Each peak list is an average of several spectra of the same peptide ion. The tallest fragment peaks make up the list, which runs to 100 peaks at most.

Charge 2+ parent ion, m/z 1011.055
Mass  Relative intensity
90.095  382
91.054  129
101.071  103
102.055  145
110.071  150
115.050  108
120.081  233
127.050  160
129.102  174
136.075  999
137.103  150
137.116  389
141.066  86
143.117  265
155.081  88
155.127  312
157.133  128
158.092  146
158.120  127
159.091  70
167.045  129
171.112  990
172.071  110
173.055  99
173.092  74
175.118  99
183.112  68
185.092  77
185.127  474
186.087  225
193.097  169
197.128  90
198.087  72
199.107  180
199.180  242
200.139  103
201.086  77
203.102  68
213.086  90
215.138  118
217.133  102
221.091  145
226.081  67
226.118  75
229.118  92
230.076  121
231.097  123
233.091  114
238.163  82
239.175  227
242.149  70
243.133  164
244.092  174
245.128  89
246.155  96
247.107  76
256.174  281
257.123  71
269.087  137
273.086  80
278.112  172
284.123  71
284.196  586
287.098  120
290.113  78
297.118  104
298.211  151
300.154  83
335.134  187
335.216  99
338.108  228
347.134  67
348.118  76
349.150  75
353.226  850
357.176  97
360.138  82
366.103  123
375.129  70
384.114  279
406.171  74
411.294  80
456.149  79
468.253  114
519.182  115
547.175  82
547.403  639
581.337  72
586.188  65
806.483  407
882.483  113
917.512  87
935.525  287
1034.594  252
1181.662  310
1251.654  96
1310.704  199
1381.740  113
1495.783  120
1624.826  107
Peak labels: y1 at 185.13 | y2 at 298.21 | y3 at 411.29 | y4 at 547.40 | y7 at 806.48 | y8 at 935.53 | y9 at 1034.59 | y10 at 1181.66 | y11 at 1310.70 | y12 at 1381.74 | y13 at 1495.78 | y14 at 1624.83 | b2 at 171.11 | b3 at 284.20 | y8-H2O at 917.51 | a2 at 143.12 | internal IEN at 357.18 | immonium E at 102.06 | immonium F at 120.08
Ranked matches: {"VALIENAEFVEGSDK[+8.0142]LLR[+10.0083]": 0.99}
Chemical formula: C77[13C]12H147N17[15N]6O29 | Monoisotopic mass: 2020.0960 Da | Backbone bonds with an ion: 14 of 17 | Taxon: Escherichia coli | Stretches of unproven order: V1-A2, G12-D14

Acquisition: Sample organism: Escherichia coli. Precursors were fragmented using HCD.